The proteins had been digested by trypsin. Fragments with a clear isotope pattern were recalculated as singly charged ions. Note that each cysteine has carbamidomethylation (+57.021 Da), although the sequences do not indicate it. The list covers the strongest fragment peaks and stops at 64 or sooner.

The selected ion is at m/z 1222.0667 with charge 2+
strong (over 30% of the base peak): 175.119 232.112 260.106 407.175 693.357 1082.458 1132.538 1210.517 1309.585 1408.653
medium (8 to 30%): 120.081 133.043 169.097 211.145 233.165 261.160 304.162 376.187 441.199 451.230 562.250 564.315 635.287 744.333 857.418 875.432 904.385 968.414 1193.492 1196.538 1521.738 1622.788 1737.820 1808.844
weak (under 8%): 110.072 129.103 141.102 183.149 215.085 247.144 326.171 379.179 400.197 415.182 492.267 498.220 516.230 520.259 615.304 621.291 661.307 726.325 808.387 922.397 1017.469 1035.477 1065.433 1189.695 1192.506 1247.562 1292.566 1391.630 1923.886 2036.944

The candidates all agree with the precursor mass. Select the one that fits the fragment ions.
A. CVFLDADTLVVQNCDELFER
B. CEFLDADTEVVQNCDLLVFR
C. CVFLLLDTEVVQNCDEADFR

A, peptide CVFLDADTLVVQNCDELFER.

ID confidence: 99%
Ion assignments:
175.119	y1 +R
304.162	y2 +E
451.230	y3 +F
564.315	y4 +L
693.357	y5 +E
808.387	y6 +D
968.414	y7 +C
1082.458	y8 +N
1210.517	y9 +Q
1309.585	y10 +V
1408.653	y11 +V
1521.738	y12 +L
1622.788	y13 +T
1737.820	y14 +D
1808.844	y15 +A
1923.886	y16 +D
2036.944	y17 +L
260.106	b2 +CV
407.175	b3 +F
520.259	b4 +L
635.287	b5 +D
922.397	b8 +ADT
1035.477	b9 +L
1065.433	y8-NH3
1192.506	y9-H2O
1193.492	y9-NH3
1292.566	y10-NH3
1391.630	y11-NH3
904.385	b8-H2O
1017.469	b9-H2O
133.043	a1
232.112	a2
379.179	a3
492.267	a4
233.165	internal FL-CO
247.144	internal VF
261.160	internal FL
376.187	internal FLD
415.182	internal LDAD
120.081	Imm-F